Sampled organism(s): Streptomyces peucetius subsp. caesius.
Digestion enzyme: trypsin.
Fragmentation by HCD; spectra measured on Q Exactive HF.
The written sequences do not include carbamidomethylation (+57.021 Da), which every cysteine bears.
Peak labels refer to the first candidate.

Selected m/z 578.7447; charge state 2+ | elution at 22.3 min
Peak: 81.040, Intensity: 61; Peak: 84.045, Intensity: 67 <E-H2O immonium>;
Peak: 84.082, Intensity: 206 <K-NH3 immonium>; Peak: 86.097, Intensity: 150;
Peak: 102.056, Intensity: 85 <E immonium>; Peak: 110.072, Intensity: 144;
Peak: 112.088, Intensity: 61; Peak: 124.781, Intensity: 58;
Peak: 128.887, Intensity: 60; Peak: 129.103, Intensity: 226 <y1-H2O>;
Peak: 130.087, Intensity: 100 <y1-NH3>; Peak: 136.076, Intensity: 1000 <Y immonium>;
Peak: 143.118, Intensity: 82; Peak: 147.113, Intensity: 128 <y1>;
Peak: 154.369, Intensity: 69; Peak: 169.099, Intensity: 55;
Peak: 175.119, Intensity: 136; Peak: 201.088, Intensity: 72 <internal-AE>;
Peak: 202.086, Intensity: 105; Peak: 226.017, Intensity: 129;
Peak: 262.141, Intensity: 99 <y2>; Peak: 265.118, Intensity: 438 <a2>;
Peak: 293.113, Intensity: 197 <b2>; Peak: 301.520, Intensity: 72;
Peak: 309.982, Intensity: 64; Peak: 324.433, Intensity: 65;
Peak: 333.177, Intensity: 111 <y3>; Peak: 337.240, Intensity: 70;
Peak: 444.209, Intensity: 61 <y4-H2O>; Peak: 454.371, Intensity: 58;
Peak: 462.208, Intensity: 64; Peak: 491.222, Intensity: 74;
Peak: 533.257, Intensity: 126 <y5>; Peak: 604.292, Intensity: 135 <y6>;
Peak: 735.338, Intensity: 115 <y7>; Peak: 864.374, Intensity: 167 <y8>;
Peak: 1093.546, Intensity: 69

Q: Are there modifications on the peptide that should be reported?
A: None.

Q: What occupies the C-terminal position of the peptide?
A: K, lysine.

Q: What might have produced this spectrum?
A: YEEMAAEADK (prob. 99%)

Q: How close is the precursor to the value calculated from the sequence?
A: The mass error is -0.5 ppm, as the calculated m/z is 578.7450.